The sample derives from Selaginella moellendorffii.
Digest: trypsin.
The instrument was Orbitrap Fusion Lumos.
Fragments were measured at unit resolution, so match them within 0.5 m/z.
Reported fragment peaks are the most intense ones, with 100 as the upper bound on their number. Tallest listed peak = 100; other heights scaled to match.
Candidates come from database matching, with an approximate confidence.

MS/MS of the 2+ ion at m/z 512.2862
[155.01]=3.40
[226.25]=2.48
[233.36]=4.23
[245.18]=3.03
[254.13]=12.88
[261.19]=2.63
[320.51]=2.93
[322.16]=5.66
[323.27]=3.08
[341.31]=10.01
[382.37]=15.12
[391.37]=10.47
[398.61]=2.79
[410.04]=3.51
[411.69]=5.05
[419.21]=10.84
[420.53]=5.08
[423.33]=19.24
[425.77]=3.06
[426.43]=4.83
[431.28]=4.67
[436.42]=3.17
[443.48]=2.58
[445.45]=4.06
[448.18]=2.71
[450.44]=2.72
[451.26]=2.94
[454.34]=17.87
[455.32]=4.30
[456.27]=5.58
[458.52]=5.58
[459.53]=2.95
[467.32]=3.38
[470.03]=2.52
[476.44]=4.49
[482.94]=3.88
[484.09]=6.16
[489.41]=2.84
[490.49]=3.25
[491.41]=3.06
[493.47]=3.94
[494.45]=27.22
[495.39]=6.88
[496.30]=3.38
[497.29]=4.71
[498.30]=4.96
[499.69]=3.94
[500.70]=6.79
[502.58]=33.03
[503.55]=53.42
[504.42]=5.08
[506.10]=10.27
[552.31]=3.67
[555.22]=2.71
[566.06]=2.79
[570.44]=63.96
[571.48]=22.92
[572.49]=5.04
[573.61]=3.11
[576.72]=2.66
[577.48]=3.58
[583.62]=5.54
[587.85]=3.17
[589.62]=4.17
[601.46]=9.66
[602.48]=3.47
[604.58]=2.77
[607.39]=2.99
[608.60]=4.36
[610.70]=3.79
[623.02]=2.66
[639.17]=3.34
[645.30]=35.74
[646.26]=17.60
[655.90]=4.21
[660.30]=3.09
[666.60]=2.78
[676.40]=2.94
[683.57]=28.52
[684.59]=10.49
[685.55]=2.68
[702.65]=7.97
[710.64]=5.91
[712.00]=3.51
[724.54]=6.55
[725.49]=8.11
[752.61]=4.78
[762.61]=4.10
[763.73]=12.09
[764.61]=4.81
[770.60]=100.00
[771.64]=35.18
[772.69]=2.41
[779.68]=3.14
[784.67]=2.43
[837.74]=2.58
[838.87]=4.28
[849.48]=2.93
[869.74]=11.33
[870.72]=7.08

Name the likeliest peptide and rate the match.
GPVSLFTFR
Match probability: 0.99

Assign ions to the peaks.
a3 = 226.25, b3 = 254.13, b4 = 341.31, y3 = 423.33, b5-18 = 436.42, b5 = 454.34, b5 13C = 455.32, parent-18(2+) = 503.55, y4 = 570.44, y4 13C = 571.48, b6 = 601.46, b6 13C = 602.48, y5 = 683.57, y6 = 770.60, y6 13C = 771.64, b8 = 849.48, y7 = 869.74, y7 13C = 870.72

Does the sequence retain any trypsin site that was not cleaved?
Zero.

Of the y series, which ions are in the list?
y3, y4, y5, y6 and y7.

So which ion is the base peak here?
m/z 770.60: y6, the last 6 residues (SLFTFR), charge 1+.

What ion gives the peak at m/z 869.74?
The m/z 869.74 peak is y7, meaning the last 7 residues (VSLFTFR), charge 1+.